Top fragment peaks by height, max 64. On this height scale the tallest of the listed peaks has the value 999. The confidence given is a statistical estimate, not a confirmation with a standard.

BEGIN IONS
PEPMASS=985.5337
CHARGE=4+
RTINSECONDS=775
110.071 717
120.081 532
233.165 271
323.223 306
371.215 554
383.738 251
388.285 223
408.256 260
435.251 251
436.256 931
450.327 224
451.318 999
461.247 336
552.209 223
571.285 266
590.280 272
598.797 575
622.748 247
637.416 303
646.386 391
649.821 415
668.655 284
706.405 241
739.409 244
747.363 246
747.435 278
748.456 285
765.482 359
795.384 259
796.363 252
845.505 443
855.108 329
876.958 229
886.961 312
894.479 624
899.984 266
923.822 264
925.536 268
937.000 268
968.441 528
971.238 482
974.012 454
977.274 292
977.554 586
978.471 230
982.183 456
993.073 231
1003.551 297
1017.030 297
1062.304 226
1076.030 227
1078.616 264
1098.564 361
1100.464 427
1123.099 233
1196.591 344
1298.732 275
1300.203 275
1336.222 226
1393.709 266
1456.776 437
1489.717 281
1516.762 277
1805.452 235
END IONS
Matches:
#1 (+304.21)-MPITYDNGFLFIHTDK(+304.21)PVYTPDQSVK(+304.21) | high, 90%
Calculated mass: 3938.1110 Da
Precursor mass error: -1.3 ppm
Share of listed intensity explained: 35%
Cleavages seen: 12 of 25
Protein's organism: Homo sapiens
Marked peaks: 451.32 -> y1; 436.26 -> b1; 110.07 -> immonium H; 977.55 -> y6; 120.08 -> immonium F; 646.39 -> b3; 1098.56 -> y23 3+; 765.48 -> y4; 1196.59 -> b8; 637.42 -> y3; 748.46 -> y4-NH3; 747.44 -> b4; 1300.20 -> b17 2+; 1298.73 -> y17 2+; 590.28 -> PITYD internal; 1078.62 -> y7; 408.26 -> a1; 993.07 -> y12 2+

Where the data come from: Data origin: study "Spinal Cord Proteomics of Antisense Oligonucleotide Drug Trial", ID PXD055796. Organism of origin: Homo sapiens. Conditions of this sample: run type: fraction series; material: spinal cord tissue; extract: high-pH reversed-phase peptide fraction; fraction: 23. Proteolysis was carried out with trypsin. Fragmentation was carried out by HCD, with Orbitrap Astral as the instrument.